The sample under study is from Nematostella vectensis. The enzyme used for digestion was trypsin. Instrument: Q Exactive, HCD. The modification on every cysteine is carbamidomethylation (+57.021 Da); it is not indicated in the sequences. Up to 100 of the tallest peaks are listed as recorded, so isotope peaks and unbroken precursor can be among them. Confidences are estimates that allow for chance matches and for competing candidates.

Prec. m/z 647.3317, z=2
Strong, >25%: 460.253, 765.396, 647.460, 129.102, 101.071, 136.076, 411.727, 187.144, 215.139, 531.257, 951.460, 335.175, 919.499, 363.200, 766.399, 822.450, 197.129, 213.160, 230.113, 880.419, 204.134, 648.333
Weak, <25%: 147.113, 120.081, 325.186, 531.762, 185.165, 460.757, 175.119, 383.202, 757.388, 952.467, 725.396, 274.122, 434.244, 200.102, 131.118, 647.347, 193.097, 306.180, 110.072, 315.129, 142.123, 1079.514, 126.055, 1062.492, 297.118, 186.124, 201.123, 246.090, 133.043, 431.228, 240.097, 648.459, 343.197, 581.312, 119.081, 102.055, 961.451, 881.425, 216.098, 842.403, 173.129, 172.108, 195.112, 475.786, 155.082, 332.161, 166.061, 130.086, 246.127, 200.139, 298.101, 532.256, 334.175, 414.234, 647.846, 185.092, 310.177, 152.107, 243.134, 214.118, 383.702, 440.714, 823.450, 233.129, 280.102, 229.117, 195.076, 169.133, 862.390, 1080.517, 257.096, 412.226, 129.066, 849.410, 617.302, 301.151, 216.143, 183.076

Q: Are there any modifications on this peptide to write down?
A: No.

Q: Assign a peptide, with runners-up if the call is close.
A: {"LTQADPSFVMGK": "99%"}

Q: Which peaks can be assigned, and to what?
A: 147.113 -> y1 +K, 204.134 -> y2 +G, 335.175 -> y3 +M, 434.244 -> y4 +V, 581.312 -> y5 +F, 765.396 -> y7 +PS, 383.202 -> y7^2, 880.419 -> y8 +D, 440.714 -> y8^2, 951.460 -> y9 +A, 1079.514 -> y10 +Q, 215.139 -> b2 +LT, 343.197 -> b3 +Q, 414.234 -> b4 +A, 129.102 -> y1-H2O, 130.086 -> y1-NH3, 186.124 -> y2-H2O, 1062.492 -> y10-NH3, 531.257 -> y10-H2O^2, 197.129 -> b2-H2O, 325.186 -> b3-H2O, 842.403 -> b8-H2O, 187.144 -> a2, 301.151 -> internal TQA, 315.129 -> internal QAD, 332.161 -> internal PSF, 334.175 -> internal SFV, 431.228 -> internal PSFV, 101.071 -> imm(Q), 120.081 -> imm(F), 216.143 -> b2+i, 383.702 -> y7^2+i, 531.762 -> y10-H2O^2+i, 766.399 -> y7+i, 881.425 -> y8+i, 952.467 -> y9+i, 1080.517 -> y10+i

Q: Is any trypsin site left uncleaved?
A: None were missed.

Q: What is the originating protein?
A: Tetratricopeptide repeat protein 38 (NEMVEDRAFT_v1g141816, A7T1J3), residues 20 to 31.

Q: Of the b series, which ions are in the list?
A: b2, b3 and b4.

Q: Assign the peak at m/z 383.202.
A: m/z 383.202: y7^2, the last 7 residues (PSFVMGK), charge 2+.